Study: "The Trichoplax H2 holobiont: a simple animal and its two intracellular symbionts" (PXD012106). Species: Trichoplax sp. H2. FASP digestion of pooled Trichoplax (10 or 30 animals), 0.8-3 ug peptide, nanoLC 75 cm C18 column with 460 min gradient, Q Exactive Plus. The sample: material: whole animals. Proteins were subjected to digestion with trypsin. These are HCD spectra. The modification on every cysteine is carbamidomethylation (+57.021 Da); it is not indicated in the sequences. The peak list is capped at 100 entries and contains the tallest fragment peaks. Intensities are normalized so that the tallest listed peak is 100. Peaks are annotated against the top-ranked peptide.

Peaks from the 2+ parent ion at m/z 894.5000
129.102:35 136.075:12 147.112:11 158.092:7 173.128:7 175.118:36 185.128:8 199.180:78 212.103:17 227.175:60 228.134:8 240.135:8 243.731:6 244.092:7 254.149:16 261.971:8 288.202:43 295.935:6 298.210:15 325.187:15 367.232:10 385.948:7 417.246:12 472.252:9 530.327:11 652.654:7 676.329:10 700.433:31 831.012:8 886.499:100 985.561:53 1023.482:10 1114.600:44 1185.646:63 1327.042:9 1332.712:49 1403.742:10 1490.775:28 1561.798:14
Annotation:
158.09	y1-17
175.12	y1
185.13	internal LA
199.18	a2
227.18	b2
244.09	internal GEG
288.20	y2
298.21	b3
367.23	b4-18
417.25	y3
530.33	y4
700.43	y6
886.50	y8
985.56	y9
1114.60	y10
1185.65	y11
1332.71	y12
1403.74	y13
1490.78	y14
1561.80	y15
Candidate peptides: {"LLASAFAEVGEGLIELR": "very strong, 99%"}
Chemical formula: C81H134N20O25; Precursor error: +1.4 ppm; Matched intensity: 76%; Backbone bonds with an ion: 13 of 16; Observed mass: 1786.985 Da; Residues whose order the peaks leave open: G10-E11, G12-L13